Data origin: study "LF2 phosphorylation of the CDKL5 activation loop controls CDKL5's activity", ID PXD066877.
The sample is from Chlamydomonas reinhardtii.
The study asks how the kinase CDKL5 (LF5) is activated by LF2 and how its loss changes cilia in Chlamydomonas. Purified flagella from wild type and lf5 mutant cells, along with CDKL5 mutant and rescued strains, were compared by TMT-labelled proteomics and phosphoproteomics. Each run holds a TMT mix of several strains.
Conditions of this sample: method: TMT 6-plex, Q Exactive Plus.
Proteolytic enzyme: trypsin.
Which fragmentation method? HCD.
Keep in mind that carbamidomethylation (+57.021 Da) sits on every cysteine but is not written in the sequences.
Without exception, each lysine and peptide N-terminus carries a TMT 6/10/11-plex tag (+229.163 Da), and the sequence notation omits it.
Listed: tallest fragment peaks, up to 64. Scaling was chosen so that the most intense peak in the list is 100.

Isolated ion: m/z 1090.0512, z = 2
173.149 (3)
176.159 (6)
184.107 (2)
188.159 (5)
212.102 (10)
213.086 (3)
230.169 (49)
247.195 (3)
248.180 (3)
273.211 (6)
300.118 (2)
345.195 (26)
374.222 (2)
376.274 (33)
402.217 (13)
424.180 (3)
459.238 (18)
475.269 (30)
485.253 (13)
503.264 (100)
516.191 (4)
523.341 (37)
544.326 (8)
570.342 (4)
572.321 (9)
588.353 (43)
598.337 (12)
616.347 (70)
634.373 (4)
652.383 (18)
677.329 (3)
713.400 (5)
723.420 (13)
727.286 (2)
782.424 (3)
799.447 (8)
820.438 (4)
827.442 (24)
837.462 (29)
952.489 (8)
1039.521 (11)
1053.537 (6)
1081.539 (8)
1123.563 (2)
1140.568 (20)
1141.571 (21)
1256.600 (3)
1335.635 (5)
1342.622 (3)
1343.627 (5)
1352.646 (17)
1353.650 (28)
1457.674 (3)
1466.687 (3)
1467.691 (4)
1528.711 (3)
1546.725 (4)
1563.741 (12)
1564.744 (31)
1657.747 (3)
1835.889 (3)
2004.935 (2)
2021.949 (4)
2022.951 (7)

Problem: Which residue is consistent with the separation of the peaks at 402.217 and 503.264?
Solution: Between the peaks lies a gap of 101.047, matching threonine (T), for which the residue mass is 101.048.

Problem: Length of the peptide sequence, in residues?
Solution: 16 residues long.

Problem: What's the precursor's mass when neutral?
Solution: With 1.00728 as the proton mass, (m/z − 1.00728) × 2 = 2178.088 Da.

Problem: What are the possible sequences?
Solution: DGTLPNPDSTDNAEFK
Posterior probability: 0.99

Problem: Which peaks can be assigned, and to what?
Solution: 184.107 -> internal PN-CO, 212.102 -> internal PN, 213.086 -> internal PD, 230.169 -> cleaved tag, 300.118 -> internal PDS, 345.195 -> b1, 374.222 -> a2, 376.274 -> y1, 402.217 -> b2, 424.180 -> internal PNPD, 475.269 -> a3, 485.253 -> b3-H2O, 503.264 -> b3, 516.191 -> internal PDSTD, 523.341 -> y2, 588.353 -> a4, 598.337 -> b4-H2O, 616.347 -> b4, 634.373 -> y3-H2O, 652.383 -> y3, 713.400 -> b5, 723.420 -> y4, 799.447 -> a6, 820.438 -> y5-NH3, 827.442 -> b6, 837.462 -> y5, 952.489 -> y6, 1039.521 -> b8, 1053.537 -> y7, 1081.539 -> precursor-NH3++, 1140.568 -> y8, 1141.571 -> y8 iso1, 1342.622 -> b11, 1343.627 -> b11 iso1, 1352.646 -> y10, 1353.650 -> y10 iso1, 1466.687 -> y11, 1467.691 -> y11 iso1, 1546.725 -> y12-NH3, 1563.741 -> y12

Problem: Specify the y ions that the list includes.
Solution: y1, y2, y3, y4, y5, y6, y7, y8, y10, y11 and y12.

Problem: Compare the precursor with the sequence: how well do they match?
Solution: Error +1.5 ppm vs. calculated m/z 1090.0496.